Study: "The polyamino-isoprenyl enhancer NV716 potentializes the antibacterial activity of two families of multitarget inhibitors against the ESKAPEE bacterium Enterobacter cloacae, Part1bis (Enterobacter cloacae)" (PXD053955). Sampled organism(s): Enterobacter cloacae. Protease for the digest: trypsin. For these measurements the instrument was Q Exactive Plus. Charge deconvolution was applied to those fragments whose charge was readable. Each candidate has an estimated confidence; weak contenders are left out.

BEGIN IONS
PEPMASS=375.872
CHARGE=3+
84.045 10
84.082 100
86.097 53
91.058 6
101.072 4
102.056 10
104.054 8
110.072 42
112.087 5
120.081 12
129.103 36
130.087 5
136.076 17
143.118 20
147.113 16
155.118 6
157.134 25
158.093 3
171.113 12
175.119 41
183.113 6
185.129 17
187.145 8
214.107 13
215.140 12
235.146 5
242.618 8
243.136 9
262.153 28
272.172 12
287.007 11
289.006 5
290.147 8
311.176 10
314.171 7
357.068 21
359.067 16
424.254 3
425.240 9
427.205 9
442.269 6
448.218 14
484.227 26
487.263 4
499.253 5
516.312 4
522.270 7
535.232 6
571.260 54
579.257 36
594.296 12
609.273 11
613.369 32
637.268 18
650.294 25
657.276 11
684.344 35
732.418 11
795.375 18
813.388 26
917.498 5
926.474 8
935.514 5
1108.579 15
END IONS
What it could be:
1) KALELSGHDR | high
Modified residues: none | Elemental formula: C47H80N16O16 | Theoretical neutral mass: 1124.5938 Da | Explained intensity: 49% | Bond coverage: 9 of 9 | Observed mass: 1124.594 Da | Residues the ladder does not order: none
Peak labels:
* 175.119 = y1
* 290.147 = y2
* 427.205 = y3
* 214.107 = y3++
* 484.227 = y4
* 242.618 = y4++
* 571.260 = y5
* 684.344 = y6
* 813.388 = y7
* 926.474 = y8
* 499.253 = y9++
* 442.269 = b4
* 158.093 = y1-NH3
* 795.375 = y7-H2O
* 183.113 = b2-NH3
* 424.254 = b4-H2O
* 425.240 = b4-NH3
* 314.171 = int. ALE
* 84.045 = Imm-E-H2O
* 84.082 = Imm-K-NH3
* 86.097 = Imm-L/I
* 102.056 = Imm-E
* 110.072 = Imm-H
* 112.087 = Imm-R-NH3